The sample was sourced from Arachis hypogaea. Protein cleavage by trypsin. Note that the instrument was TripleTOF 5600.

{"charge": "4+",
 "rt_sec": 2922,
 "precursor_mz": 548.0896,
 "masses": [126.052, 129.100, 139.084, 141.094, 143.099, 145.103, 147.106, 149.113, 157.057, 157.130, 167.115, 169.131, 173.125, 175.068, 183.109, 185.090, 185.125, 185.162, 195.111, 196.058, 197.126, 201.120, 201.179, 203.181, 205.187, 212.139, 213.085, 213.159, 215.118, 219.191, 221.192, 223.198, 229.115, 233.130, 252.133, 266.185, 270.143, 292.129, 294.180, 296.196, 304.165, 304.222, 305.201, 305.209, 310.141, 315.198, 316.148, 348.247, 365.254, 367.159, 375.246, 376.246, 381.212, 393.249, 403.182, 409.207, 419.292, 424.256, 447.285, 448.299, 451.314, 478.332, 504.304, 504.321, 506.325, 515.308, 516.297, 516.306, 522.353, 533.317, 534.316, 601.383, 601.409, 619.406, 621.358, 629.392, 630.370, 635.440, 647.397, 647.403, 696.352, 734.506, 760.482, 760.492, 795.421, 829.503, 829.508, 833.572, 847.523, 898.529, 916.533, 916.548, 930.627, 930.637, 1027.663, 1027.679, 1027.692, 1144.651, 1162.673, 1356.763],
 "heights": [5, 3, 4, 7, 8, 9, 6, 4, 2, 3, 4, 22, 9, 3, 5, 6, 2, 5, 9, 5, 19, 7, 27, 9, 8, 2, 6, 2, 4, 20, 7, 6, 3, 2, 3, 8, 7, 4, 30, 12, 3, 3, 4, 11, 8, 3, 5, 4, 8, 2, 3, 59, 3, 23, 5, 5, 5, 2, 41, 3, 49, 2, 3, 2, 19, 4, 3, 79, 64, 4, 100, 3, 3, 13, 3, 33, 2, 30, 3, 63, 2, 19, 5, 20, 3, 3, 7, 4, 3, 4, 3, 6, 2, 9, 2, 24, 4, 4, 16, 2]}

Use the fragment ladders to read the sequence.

The neutral mass calculated from the precursor m/z 548.0896 and charge 4+ is 2188.329 Da.

Stepping through the y ions from the C-terminus, beginning from water plus a proton (19.018):
y1 451.314: +432.296 = K(+304.21)
y2 522.353: +71.039 = A
y3 635.440: +113.087 = L/I
y4 734.506: +99.066 = V
y5 833.572: +99.066 = V
y6 930.627: +97.055 = P
y7 1027.679: +97.052 = P
What remains between the final y ion and the whole peptide (MH+)? 1161.66 = an unread stretch

b series from the N-terminal end, starting value H+ (1.007):
b1 376.246: +375.239 = A with the terminal +304.21
b2 447.285: +71.039 = A
b3 534.316: +87.031 = S
b4 647.403: +113.087 = L/I
b5 760.492: +113.089 = L/I
b6 847.523: +87.031 = S
b? 1356.763: +509.240 = an unread stretch

Across the two ladders, b 847.523 to the complement of y 1027.679: 315.14 = a gap consistent with E + W

Partial sequence: [+304.2054]-AASLLS[315.14]PPVVLAK[+304.2054]. Read L as L or I.

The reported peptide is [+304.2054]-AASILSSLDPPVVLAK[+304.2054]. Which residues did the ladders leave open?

315.14: SLD, 315.143 by calculation
Whole peptide: calculated 2188.329 Da, measured 2188.329.

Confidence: 99%
Peak labels:
534.316 → b3
516.306 → b3-18
522.353 → y2
647.403 → b4
376.246 → b1
451.314 → y1
447.285 → b2
629.392 → b4-18
635.440 → y3
294.180 → int(PPV)
1027.679 → y7
393.249 → int(PPVV)
169.131 → int(PV-28)
760.492 → b5
734.506 → y4
506.325 → a3
197.126 → int(PV)
619.406 → a4
296.196 → int(PVV)
305.209 → tag ion
195.111 → int(PP)
310.141 → int(DPP)
829.508 → b6-18
185.090 → int(DP-28)
213.085 → int(DP)
409.207 → int(DPPV)
403.182 → int(SSLD)
419.292 → a2
316.148 → int(SLD)
833.572 → y5
1144.651 → b9-18
229.115 → int(LD)
847.523 → b6
930.627 → y6
213.159 → int(VL)
1356.763 → b11